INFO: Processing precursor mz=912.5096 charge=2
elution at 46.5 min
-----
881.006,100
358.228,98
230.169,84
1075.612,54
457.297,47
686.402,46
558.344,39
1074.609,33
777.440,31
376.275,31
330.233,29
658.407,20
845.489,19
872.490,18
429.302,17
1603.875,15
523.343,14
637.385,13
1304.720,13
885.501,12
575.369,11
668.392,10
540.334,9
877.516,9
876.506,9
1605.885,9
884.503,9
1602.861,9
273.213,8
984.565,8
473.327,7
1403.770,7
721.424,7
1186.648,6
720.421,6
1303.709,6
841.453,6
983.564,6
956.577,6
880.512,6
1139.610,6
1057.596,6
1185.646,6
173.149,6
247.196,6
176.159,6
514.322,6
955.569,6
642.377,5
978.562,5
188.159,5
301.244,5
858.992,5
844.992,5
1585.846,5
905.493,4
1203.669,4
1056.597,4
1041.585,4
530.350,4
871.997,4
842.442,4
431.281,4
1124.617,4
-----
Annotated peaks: 230.17 is tag ion | 330.23 is a1 | 358.23 is b1 | 376.28 is y1 | 429.30 is a2 | 457.30 is b2 | 523.34 is y2 | 530.35 is a3 | 540.33 is b3-18 | 558.34 is b3 | 637.39 is y3 | 658.41 is a4 | 668.39 is b4-18 | 686.40 is b4 | 720.42 is y4-64 | 777.44 is y5-64 | 876.51 is y6-64 | 877.52 is y6-64 M+1 | 880.51 is precursor-64(2+) | 884.50 is b6 | 955.57 is a7 | 956.58 is a7 M+1 | 983.56 is b7 | 1074.61 is y8-64 | 1303.71 is y10-64
Matches:
- (+229.16)-QVTQPTVGM(+15.99)NFK(+229.16)	99%
Modified residues: a TMT 6/10/11-plex tag on the N-terminus, oxidation on M9 and a TMT 6/10/11-plex tag on K12
Calculated monoisotopic mass: 1823.0017 Da
Share of listed intensity explained: 59%
Cleavages seen: 9 of 11
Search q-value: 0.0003
Measured neutral mass: 1823.005 Da
Cleavage: one end was not made by the enzyme

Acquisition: Species in the dataset: Homo sapiens and Mus musculus. Enzyme: trypsin. Acquired with HCD fragmentation.